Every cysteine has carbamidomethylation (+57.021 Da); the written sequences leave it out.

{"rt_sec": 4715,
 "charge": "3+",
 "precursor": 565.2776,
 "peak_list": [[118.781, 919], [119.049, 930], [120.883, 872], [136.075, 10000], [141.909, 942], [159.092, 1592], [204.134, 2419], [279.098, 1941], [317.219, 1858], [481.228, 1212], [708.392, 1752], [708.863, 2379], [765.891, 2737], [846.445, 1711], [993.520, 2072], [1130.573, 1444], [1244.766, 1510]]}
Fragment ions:
* 204.134 = y2
* 317.219 = y3
* 846.445 = y8
* 993.520 = y9
* 1130.573 = y10
* 765.891 = y13(2+)
* 279.098 = b2
* 136.075 = Imm-Y
* 159.092 = Imm-W
Match: YDWVHFEEGTLLGK
Probability correct: 0.99
Close rivals: nothing close
Chemical formula: C80H112N18O23 | Calculated mass: 1692.8148 Da | Cleavages seen: 7 of 13 | Neutral mass: 1692.811 Da | Residues the ladder does not order: W3-V4, E7-L11, G13-K14

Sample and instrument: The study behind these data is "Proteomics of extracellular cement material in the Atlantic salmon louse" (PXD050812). Organism(s): Lepeophtheirus salmonis. Recorded for this sample: material: cement (egg string material); time: adult female; extract: SDS-PAGE gel band at 100 kDa. The protein sample was treated with trypsin for digestion. Mass spectrometer: Orbitrap Eclipse. Fragmentation method: HCD.